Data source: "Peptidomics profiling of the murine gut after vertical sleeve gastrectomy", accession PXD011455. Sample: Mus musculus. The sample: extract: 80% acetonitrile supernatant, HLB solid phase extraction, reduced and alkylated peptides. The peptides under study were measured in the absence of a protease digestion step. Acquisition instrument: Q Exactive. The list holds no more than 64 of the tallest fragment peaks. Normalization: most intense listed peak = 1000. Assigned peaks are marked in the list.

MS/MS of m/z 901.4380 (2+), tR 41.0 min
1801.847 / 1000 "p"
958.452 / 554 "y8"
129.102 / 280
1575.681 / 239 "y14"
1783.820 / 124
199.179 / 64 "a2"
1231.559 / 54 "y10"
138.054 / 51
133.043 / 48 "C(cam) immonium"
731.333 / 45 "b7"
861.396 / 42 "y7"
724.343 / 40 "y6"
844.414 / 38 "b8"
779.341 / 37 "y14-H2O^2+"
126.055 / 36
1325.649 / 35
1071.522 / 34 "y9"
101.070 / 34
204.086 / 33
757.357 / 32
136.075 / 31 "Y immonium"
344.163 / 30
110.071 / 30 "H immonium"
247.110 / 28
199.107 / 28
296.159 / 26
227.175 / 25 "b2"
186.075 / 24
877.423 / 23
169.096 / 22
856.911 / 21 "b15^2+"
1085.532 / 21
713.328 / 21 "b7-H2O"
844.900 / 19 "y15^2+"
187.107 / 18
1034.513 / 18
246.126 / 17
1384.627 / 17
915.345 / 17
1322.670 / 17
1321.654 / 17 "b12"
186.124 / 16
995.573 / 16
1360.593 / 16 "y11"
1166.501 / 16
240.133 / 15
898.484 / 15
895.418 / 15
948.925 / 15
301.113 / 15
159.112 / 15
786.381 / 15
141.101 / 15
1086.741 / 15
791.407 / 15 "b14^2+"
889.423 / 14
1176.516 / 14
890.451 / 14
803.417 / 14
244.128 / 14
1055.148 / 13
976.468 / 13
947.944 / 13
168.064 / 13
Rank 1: IIGGTEC[Carbamidomethyl]IPHSRPYMA
How sure: 99%
Mods: carbamidomethylation on C7
Elemental formula: C78H124N22O23S2
Theoretical neutral mass: 1800.8651 Da
Mass error: -2.0 ppm
Share of listed intensity explained: 66%
Protein match: Chymase (Cma1, P21844)